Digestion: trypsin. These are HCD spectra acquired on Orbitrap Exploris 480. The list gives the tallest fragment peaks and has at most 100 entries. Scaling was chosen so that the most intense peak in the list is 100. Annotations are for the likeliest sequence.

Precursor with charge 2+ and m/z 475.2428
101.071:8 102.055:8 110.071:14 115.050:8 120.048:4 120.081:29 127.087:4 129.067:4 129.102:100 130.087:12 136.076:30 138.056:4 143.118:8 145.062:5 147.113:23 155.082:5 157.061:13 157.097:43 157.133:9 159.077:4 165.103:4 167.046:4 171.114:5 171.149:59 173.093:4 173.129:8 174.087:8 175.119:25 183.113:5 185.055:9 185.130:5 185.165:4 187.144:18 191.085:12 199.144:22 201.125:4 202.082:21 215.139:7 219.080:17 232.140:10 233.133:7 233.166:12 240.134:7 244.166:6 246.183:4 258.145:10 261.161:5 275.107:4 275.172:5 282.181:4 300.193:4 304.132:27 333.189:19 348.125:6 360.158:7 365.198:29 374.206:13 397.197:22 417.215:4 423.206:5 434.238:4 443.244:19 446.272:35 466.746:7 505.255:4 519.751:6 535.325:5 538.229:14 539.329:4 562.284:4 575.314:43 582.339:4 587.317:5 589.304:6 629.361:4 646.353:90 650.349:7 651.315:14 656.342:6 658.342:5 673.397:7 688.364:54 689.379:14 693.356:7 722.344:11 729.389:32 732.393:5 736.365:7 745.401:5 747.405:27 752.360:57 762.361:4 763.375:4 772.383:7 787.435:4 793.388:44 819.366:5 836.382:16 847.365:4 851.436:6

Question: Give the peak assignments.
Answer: 175.12 y1 | 232.14 y2 | 333.19 y3 | 446.27 y4 | 575.31 y5 | 646.35 y6 | 793.39 y7 | 397.20 y7++ | 157.10 b2 | 304.13 b3 | 729.39 y7-CH4SO | 365.20 y7-CH4SO++ | 240.13 b3-CH4SO | 129.10 a2 | 443.24 parent-CH4SO++ | 348.13 int(M[+15.9949]AE) | 102.06 immonium E

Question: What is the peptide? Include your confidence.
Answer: GVM[+15.9949]AELTGR
Match probability: 99%
Other candidates: n/a